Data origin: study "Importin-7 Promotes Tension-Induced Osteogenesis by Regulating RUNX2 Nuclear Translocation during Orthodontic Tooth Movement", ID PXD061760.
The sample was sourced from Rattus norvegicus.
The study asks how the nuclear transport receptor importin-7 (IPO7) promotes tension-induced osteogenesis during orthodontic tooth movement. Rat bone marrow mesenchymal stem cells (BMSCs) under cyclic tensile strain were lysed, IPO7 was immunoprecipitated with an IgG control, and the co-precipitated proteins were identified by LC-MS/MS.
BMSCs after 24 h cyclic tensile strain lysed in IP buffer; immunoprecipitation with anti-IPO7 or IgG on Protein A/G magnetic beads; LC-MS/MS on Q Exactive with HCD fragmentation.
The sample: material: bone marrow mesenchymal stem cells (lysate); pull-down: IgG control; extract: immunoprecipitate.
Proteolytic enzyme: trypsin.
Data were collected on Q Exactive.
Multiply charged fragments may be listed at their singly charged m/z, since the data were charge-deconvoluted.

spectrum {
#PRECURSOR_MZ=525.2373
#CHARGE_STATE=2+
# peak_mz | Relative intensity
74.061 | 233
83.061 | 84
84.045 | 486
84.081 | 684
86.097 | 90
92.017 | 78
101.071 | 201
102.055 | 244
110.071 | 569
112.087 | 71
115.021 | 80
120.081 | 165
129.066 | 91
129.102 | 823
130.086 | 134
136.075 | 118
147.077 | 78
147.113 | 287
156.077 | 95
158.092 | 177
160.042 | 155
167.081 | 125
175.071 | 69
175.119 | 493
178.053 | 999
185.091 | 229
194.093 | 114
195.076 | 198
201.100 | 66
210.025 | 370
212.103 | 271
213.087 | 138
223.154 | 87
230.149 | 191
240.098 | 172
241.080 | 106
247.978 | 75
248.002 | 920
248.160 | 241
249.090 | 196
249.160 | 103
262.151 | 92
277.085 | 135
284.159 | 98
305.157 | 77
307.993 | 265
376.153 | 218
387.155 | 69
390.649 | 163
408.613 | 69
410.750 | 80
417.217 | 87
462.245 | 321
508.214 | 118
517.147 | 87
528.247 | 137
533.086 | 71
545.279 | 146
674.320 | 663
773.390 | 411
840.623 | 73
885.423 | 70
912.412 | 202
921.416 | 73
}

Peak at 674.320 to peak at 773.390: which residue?
Observed 99.070, residue mass 99.068, matched to valine (V).

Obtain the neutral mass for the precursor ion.
1048.460 Da, which is the difference m/z − 1.00728 multiplied by 2.

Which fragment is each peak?
674.320 -> y(5), 175.119 -> y(1), 84.045 -> imm. E-H2O, 773.390 -> y(6), 102.055 -> imm. E, 376.153 -> b(3), 101.071 -> imm. Q, 249.090 -> a(2), 158.092 -> y(1)-NH3, 545.279 -> y(4), 213.087 -> b(2)-CH4SO, 528.247 -> y(4)-NH3, 277.085 -> b(2), 417.217 -> y(3), 112.087 -> imm. R-NH3

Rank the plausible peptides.
M[Oxidation]EVEQQNR (very strong, 99%)

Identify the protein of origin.
Unconventional myosin-XVIIIa (Myo18a, D3ZFD0), residues 1387 to 1394.

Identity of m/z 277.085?
The ion b(2) gives the peak at m/z 277.085; it corresponds to the first 2 residues (ME), charge 1+.